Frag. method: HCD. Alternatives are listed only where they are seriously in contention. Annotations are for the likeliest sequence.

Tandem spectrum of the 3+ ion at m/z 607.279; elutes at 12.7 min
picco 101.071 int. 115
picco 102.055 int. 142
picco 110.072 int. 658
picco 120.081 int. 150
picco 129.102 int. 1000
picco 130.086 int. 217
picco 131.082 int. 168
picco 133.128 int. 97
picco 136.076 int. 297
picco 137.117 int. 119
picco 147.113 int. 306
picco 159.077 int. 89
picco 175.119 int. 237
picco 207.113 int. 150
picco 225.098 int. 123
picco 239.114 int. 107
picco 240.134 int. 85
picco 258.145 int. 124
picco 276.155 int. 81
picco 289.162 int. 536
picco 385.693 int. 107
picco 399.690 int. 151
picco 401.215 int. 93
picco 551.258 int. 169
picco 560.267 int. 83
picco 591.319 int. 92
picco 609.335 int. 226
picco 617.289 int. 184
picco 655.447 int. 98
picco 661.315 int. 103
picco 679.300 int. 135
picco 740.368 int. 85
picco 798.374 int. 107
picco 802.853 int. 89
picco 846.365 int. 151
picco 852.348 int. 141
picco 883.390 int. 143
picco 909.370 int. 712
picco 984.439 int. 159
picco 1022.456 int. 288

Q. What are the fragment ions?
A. y1 +R = 175.119, y2 +N = 289.162, y4 +FD = 551.258, y7 +GED = 852.348, y8 +G = 909.370, y9 +L = 1022.456, y15^2 = 802.853, y16^2 +S = 846.365, b6 = 560.267, b7 +T = 661.315, b8 +H = 798.374, b8^2 = 399.690, internal-TH = 239.114, immonium E = 102.055, immonium H = 110.072, immonium F = 120.081

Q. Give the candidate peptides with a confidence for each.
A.
1. KSTAGDTHLGGEDFDNR	99%